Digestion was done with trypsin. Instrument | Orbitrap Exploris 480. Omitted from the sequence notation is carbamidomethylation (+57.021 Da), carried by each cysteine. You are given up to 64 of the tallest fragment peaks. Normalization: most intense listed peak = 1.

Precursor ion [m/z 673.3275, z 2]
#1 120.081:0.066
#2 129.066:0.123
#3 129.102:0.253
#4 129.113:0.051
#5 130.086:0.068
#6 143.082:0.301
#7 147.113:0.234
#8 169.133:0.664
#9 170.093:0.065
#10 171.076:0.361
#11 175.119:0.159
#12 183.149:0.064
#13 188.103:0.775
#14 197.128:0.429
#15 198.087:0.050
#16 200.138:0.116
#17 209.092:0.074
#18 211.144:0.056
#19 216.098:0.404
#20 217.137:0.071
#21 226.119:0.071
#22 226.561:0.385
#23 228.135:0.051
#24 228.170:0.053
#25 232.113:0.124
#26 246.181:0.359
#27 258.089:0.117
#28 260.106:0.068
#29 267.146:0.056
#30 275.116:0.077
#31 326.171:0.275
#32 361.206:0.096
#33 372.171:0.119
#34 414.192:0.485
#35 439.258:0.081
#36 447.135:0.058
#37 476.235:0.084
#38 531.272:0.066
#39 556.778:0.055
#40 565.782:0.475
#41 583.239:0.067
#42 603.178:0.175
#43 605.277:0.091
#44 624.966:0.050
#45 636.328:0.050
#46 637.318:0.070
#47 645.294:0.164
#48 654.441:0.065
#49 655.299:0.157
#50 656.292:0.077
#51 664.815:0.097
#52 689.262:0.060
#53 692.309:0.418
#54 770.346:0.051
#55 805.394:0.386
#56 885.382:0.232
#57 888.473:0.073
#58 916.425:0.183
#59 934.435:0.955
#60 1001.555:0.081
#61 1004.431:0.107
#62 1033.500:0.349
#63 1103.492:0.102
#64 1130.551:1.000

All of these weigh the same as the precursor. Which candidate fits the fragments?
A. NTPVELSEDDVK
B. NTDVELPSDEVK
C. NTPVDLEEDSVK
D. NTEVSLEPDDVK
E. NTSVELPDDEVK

A
b and y ions matched to peaks: 12 for A, 5 for B, 7 for C, 7 for D and 6 for E.

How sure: almost certain
Fragment assignments:
- 129.102: y1-H2O
- 130.086: y1-NH3
- 147.113: y1
- 169.133: internal-PV-CO
- 188.103: a2
- 197.128: internal-PV
- 198.087: b2-H2O
- 216.098: b2
- 228.170: y2-H2O
- 246.181: y2
- 326.171: internal-PVE
- 361.206: y3
- 447.135: internal-SEDD
- 476.235: y4
- 556.778: y10-H2O++
- 565.782: y10++
- 605.277: y5
- 636.328: b6-H2O
- 637.318: b6-NH3
- 664.815: precursor-NH3++
- 692.309: y6
- 805.394: y7
- 916.425: y8-H2O
- 934.435: y8
- 1033.500: y9
- 1130.551: y10